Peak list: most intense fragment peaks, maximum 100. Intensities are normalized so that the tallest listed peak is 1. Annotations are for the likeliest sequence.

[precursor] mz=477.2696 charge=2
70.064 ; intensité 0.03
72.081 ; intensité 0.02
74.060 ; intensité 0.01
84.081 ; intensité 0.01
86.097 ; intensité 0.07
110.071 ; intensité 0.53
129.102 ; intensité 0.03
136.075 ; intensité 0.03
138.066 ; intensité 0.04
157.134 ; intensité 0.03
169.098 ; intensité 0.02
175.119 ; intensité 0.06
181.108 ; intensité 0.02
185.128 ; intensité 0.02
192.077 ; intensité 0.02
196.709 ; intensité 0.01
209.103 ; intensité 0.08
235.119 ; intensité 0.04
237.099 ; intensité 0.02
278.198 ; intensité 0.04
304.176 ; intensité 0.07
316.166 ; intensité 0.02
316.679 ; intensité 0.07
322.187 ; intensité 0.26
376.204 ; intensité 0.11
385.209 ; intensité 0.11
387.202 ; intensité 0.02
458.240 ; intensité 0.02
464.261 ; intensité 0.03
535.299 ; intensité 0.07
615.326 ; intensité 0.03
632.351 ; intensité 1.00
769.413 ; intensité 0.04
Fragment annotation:
ion	m/z
y1 +R	175.119
y4 +FAA	464.261
y5 +A	535.299
y6 +P	632.351
y6^2	316.679
y7 +H	769.413
y7^2	385.209
b2 +IA	185.128
b3 +H	322.187
y6-17	615.326
b3-18	304.176
a2	157.134
PA internal	169.098
AH-28 internal	181.108
AH internal	209.103
HP internal	235.119
PAF internal	316.166
PAFA internal	387.202
PAFAA internal	458.240
immonium P	70.064
immonium L/I	86.097
immonium H	110.071
Call: IAHPAFAAR (0.99)
Mods: none
Formula: C44H68N14O10
Theoretical neutral mass: 952.5243 Da
Mass error: +0.4 ppm
Bond coverage: 5 of 8
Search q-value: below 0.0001
From protein: ribonuclease Z (SMACR_05302, A0A8S9A0I5)
Taxon: Sordaria macrospora
Measured neutral mass: 952.525 Da
Stretches of unproven order: I1-A2, F6-A8

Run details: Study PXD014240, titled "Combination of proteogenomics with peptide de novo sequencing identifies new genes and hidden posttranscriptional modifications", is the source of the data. The specimen is from Sordaria macrospora. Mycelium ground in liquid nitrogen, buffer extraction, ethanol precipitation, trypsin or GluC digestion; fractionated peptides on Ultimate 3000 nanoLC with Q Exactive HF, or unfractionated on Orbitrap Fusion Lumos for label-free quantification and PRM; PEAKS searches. Sample details: strain: R19027 (wild type); genotype: wild type; genome: PRJNA391581; material: mycelium; time: 7 days; medium: BMM liquid medium; method: trypsin digestion, pH 8. Digest: trypsin.